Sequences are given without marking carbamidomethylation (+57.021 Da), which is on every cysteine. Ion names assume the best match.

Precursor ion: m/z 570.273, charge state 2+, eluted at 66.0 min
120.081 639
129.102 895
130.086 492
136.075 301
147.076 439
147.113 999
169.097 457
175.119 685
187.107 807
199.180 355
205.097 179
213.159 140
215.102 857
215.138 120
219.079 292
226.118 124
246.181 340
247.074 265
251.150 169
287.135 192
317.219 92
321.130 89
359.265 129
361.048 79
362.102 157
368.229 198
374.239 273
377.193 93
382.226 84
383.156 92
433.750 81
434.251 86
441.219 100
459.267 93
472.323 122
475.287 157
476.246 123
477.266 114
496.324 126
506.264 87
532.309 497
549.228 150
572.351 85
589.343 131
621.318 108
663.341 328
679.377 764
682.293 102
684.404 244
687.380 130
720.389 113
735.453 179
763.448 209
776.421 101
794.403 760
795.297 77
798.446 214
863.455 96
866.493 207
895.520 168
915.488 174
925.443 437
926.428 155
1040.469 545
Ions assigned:
ion	m/z
y1+	147.113
y1-H2O+	129.102
b2+	215.102
a2+	187.107
y7+	679.377
y8+	794.403
F immonium	120.081
y10+	1040.469
y6+	532.309
y1-NH3+	130.086
y9+	925.443
y2+	246.181
internal-DM-CO	219.079
y4+	374.239
internal-DM	247.074
internal-GTGA	287.135
internal-FG	205.097
internal-DMD	362.102
y5+	475.287
y3+	317.219
Candidates, best first: {"VDMDFGTGAVK": "very high, 99%"}
Mods: none
Chemical formula: C49H78N12O17S
Theoretical neutral mass: 1138.5329 Da
Backbone bonds with an ion: 10 of 10
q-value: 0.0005
Source protein: Valine--tRNA ligase (VARS1, P26640)
Position in protein: 581-591
Organism: Homo sapiens
Observed mass: 1138.531 Da

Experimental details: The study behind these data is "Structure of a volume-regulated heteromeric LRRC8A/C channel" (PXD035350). The study covers Homo sapiens and Mus musculus. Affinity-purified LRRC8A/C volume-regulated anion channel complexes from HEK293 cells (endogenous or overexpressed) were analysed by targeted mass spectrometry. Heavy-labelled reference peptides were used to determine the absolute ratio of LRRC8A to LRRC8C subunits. Proteolytic enzyme: trypsin. The instrument was Orbitrap Exploris 480.